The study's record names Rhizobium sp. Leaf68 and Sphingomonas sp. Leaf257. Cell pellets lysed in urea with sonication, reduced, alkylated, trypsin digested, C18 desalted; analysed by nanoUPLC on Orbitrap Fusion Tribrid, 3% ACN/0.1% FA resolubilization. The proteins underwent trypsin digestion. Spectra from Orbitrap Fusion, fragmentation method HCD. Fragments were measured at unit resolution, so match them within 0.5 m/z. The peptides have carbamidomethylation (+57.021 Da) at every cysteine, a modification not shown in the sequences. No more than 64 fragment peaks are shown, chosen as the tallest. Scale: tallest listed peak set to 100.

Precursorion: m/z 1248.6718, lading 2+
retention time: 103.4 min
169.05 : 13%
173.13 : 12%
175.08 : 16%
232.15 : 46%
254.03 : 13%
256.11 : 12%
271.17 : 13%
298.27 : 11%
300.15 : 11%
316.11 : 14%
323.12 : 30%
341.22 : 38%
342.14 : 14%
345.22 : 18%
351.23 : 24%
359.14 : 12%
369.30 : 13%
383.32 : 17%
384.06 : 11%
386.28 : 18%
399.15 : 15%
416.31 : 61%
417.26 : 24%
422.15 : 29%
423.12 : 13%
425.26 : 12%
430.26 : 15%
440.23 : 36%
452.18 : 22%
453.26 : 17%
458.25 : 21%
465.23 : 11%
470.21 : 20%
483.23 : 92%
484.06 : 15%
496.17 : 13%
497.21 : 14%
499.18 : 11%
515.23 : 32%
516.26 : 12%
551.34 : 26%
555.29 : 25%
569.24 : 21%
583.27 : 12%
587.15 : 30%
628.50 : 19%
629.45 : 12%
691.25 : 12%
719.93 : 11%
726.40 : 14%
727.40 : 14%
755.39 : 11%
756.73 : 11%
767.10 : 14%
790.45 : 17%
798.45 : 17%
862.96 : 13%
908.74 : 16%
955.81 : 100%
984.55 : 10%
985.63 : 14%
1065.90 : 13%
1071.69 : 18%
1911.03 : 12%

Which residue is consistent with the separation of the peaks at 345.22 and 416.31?
The residue mass of alanine (A) is 71.04, which matches the gap of 71.09.

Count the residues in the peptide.
27 residues in total.

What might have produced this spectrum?
ATVSVEPAAGGAAETLSADAVLVAIGR (99%)

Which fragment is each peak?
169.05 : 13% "none"
173.13 : 12% "b2"
175.08 : 16% "y1"
232.15 : 46% "y2"
254.03 : 13% "b3-H2O"
256.11 : 12% "none"
271.17 : 13% "none"
298.27 : 11% "none"
300.15 : 11% "none"
316.11 : 14% "none"
323.12 : 30% "none"
341.22 : 38% "b4-H2O"
342.14 : 14% "none"
345.22 : 18% "y3"
351.23 : 24% "none"
359.14 : 12% "b4"
369.30 : 13% "none"
383.32 : 17% "none"
384.06 : 11% "none"
386.28 : 18% "none"
399.15 : 15% "y4-NH3"
416.31 : 61% "y4"
417.26 : 24% "y4 isotope"
422.15 : 29% "none"
423.12 : 13% "none"
425.26 : 12% "none"
430.26 : 15% "a5"
440.23 : 36% "b5-H2O"
452.18 : 22% "none"
453.26 : 17% "none"
458.25 : 21% "b5"
465.23 : 11% "none"
470.21 : 20% "none"
483.23 : 92% "none"
484.06 : 15% "none"
496.17 : 13% "none"
497.21 : 14% "y5-H2O"
499.18 : 11% "none"
515.23 : 32% "y5"
516.26 : 12% "y5 isotope"
551.34 : 26% "none"
555.29 : 25% "none"
569.24 : 21% "b6-H2O"
583.27 : 12% "none"
587.15 : 30% "b6"
628.50 : 19% "y6"
629.45 : 12% "none"
691.25 : 12% "none"
719.93 : 11% "none"
726.40 : 14% "none"
727.40 : 14% "none"
755.39 : 11% "b8"
756.73 : 11% "none"
767.10 : 14% "none"
790.45 : 17% "none"
798.45 : 17% "y8 or a9"
862.96 : 13% "none"
908.74 : 16% "none"
955.81 : 100% "y21²⁺"
984.55 : 10% "y10"
985.63 : 14% "none"
1065.90 : 13% "none"
1071.69 : 18% "y11"
1911.03 : 12% "none"